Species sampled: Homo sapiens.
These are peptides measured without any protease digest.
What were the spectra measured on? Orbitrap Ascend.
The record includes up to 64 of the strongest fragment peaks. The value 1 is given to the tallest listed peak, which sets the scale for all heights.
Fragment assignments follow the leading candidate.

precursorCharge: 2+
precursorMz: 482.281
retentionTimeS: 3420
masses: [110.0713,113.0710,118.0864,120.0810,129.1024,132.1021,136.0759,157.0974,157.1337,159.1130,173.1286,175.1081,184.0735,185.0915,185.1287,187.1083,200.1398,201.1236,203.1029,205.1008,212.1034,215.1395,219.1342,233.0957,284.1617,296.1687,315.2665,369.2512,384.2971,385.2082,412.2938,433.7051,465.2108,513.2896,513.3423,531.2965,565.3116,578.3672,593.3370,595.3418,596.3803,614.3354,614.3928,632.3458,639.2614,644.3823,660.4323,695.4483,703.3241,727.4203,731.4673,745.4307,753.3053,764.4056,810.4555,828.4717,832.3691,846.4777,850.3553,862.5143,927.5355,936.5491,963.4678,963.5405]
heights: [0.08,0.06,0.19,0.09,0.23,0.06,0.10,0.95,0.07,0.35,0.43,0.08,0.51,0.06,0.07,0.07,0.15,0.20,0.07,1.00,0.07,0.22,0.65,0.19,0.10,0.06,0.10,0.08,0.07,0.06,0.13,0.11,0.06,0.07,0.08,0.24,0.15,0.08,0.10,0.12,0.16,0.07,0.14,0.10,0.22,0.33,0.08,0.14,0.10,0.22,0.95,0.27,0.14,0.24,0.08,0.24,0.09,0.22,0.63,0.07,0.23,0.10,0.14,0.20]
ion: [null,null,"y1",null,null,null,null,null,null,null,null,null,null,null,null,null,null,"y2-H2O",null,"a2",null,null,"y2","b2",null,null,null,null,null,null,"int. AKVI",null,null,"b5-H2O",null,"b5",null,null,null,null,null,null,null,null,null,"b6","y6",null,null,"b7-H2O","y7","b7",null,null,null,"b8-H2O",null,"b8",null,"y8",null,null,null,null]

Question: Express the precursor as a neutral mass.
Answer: Take the m/z, subtract 1.00728, multiply what remains by 2, and you get 962.547 Da.

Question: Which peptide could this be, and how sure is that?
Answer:
#1 TMAKVITTV | secure

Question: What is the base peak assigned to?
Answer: Identity of m/z 205.1008: a2 - the first 2 residues (TM), charge 1+, minus CO.

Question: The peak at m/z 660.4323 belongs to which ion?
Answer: m/z 660.4323, ion y6, the last 6 residues (KVITTV), charge 1+.

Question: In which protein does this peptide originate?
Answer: Golgin subfamily A member 4 (GOLGA4, Q13439), residues 2193 to 2201.

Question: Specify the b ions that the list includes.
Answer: b2, b5, b6, b7 and b8.